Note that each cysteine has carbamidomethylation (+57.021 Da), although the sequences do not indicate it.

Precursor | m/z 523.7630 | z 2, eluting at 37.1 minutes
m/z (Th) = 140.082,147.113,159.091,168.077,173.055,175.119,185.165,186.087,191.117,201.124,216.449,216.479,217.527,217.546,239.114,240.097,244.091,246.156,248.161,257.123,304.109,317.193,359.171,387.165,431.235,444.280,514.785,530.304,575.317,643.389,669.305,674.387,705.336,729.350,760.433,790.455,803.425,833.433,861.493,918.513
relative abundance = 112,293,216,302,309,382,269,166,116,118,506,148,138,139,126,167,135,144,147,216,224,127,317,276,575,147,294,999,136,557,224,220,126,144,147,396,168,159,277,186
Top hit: DGAEVMSPLK
Reliability: 90%
Runners-up: -
Backbone bonds with an ion: 6 of 9 | Organism: Bos taurus | Measured neutral mass: 1045.511 Da | Order taken from the database: D1-G2, S7-L9
Matched peaks: {"y1": 147.113, "b2": 173.055, "b3": 244.091, "y4": 444.280, "y5": 575.317, "y6": 674.387, "y7": 803.425}

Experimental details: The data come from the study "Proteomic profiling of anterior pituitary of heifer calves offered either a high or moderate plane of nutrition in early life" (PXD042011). Origin (species): Bos taurus. Sample conditions: material: anterior pituitary; time: 21 weeks of age. The protein sample was treated with trypsin for digestion. The fragmentation method was HCD, and the measurements were made on Q Exactive HF.